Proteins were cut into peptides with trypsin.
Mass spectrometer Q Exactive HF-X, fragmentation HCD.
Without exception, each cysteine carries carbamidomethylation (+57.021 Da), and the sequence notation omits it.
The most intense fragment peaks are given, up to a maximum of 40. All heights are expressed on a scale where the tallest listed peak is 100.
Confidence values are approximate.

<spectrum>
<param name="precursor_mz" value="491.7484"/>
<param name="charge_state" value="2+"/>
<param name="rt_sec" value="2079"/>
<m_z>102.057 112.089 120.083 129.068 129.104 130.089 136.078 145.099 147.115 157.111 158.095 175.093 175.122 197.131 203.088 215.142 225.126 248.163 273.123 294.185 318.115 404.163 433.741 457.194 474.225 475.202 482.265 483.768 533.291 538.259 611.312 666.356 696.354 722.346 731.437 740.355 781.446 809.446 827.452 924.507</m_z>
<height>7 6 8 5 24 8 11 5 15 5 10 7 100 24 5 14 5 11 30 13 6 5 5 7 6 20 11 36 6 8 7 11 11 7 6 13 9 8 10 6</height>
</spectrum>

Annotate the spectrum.
147.115 = y1 | 248.163 = y2 | 482.265 = y4 | 611.312 = y5 | 740.355 = y6 | 129.104 = y1-H2O | 130.089 = y1-NH3 | 722.346 = y6-H2O | 225.126 = b2-H2O | 102.057 = a1 | 215.142 = a2 | 120.083 = immonium F

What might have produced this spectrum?
EIEESFTK - 99%
Looks chimeric with: RGVGYYLR, 2+, precursor 492.28. Ions: 175.122 = y1 | 533.291 = b5 | 696.354 = b6 | 809.446 = b7 | 827.452 = y7